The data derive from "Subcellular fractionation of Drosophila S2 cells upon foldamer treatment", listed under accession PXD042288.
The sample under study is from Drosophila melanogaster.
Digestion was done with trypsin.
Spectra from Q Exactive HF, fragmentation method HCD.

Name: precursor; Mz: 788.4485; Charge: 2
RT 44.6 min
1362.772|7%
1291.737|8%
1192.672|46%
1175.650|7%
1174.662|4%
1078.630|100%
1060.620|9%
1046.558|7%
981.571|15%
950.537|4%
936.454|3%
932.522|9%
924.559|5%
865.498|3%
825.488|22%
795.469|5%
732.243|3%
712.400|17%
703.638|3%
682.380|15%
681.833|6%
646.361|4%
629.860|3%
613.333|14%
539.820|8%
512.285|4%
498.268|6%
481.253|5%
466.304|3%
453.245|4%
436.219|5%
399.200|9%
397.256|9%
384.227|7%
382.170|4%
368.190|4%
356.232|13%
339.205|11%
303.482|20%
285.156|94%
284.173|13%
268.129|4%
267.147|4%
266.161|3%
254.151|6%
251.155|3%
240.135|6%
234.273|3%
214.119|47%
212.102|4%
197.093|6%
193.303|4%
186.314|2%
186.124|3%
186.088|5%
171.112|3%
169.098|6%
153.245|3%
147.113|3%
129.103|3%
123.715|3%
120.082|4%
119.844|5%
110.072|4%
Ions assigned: y(1)+ 147.11, y(2)+ 284.17, y(3)+ 397.26, y(4)+ 512.29, y(5)+ 613.33, y(6)+ 712.40, y(7)+ 825.49, y(8)+ 924.56, y(9)+ 981.57, y(10)+ 1078.63, y(10)++ 539.82, y(11)+ 1192.67, y(12)+ 1291.74, y(13)+ 1362.77, b(2)+ 214.12, b(3)+ 285.16, b(4)+ 384.23, b(5)+ 498.27, y(1)-H2O+ 129.10, y(2)-H2O+ 266.16, y(10)-H2O+ 1060.62, y(11)-H2O+ 1174.66, y(11)-NH3+ 1175.65, b(2)-NH3+ 197.09, b(3)-H2O+ 267.15, b(3)-NH3+ 268.13, a(2)+ 186.12, a(4)+ 356.23, int AV 171.11, int NA 186.09, int NP 212.10, int PGV 254.15, int NAVN 399.20, int PGVIV 466.30, immonium H 110.07
First choice: VNAVNPGVIVTDIHK 0.99
Mods: none
Formula: C70H118N20O21
Calculated mass: 1574.8780 Da
Cleavages seen: 13 of 14
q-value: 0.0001
From protein: LD44221p (CG11005, Q8SX57)
Organism: Drosophila melanogaster
Neutral mass: 1574.882 Da